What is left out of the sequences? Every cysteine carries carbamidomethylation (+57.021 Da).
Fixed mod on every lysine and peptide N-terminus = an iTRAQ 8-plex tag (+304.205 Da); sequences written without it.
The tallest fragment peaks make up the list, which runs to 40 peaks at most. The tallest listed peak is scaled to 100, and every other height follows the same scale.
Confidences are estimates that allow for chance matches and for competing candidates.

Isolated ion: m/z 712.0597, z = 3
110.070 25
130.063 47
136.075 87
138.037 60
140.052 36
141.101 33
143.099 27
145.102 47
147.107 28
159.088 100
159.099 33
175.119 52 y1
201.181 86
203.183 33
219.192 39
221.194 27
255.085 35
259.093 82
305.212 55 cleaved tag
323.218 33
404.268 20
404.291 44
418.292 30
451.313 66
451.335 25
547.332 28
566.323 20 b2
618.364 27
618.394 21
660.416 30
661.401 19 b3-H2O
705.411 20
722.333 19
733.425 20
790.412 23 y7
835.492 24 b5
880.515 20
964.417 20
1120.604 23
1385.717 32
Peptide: NFLVGLPAIN(+0.98)GLSTEQR, probability 20%; alternatively EQVQQMIDRHNK, probability 15%; alternatively something else, probability 65%
More than one peptide fits the precursor and some of the fragments.

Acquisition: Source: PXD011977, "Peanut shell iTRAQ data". The material is from Arachis hypogaea. Conditions of this sample: run type: fraction series; material: shell; extract: high-pH reversed-phase peptide fraction; itraq channels: mixed treatment conditions. The proteins were cleaved with trypsin. Spectra from TripleTOF 5600.